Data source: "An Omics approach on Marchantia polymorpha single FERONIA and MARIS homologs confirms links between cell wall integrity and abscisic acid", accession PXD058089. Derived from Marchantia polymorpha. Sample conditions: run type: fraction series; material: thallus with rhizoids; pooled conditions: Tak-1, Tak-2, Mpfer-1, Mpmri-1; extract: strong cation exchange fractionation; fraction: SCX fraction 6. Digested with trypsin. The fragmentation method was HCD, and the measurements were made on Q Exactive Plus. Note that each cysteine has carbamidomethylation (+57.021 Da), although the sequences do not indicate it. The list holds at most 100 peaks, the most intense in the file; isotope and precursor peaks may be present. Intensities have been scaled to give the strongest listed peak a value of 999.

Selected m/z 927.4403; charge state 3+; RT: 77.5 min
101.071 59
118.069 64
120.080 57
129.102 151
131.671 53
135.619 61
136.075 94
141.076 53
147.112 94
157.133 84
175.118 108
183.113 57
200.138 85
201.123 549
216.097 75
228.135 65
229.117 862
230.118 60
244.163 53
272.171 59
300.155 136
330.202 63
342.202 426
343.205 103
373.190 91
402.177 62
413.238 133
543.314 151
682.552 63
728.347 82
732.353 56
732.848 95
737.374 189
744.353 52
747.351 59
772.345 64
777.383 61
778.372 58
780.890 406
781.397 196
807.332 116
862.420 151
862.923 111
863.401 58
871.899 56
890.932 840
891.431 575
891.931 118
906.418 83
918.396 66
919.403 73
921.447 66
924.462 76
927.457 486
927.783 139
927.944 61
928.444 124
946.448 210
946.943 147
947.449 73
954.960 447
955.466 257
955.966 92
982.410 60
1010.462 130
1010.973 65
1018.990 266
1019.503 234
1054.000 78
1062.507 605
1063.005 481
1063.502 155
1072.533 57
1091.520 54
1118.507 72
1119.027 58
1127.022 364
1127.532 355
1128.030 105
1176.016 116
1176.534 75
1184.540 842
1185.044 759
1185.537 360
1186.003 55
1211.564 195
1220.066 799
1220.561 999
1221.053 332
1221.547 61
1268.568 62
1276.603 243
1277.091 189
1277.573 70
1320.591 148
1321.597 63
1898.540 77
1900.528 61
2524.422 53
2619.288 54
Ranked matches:
#1 DLLADESQQGYSSGEDFTAQRPLPR - firm, 99%
Molecular formula: C118H182N34O44
Error: -2.1 ppm
Bonds covered: 14 of 24
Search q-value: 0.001
Neutral mass: 2779.299 Da
Stretches of unproven order: D1-L2, S13-D16, F17-L23
Ion assignments:
- immonium Q, 101.071
- immonium F, 120.080
- immonium Y, 136.075
- y1+, 175.118
- a2+, 201.123
- internal-SQ, 216.097
- b2+, 229.117
- b2+ isotope, 230.118
- y2+, 272.171
- internal-LAD, 300.155
- b3+, 342.202
- b3+ isotope, 343.205
- b4+, 413.238
- y9++, 543.314
- y13++, 737.374
- y14++, 780.890
- y14++ isotope, 781.397
- y15++, 862.420
- y15++ isotope, 862.923
- y16++, 890.932
- y16++ isotope, 891.431
- y16++ 2nd isotope, 891.931
- y17-NH3++, 946.448
- y17-NH3++ isotope, 946.943
- y17-NH3++ 2nd isotope, 947.449
- y17++, 954.960
- y17++ isotope, 955.466
- y17++ 2nd isotope, 955.966
- y18++, 1018.990
- y19-NH3++, 1054.000
- y19++, 1062.507
- y19++ isotope, 1063.005
- y19++ 2nd isotope, 1063.502
- y20-NH3++, 1118.507
- y20++, 1127.022
- y20++ isotope, 1127.532
- y20++ 2nd isotope, 1128.030
- y21-NH3++, 1176.016
- y21++, 1184.540
- y21++ isotope, 1185.044
- y21++ 2nd isotope, 1185.537
- y22++, 1220.066
- y22++ isotope, 1220.561
- y22++ 2nd isotope, 1221.053
- y22++ 3rd isotope, 1221.547
- y23++, 1276.603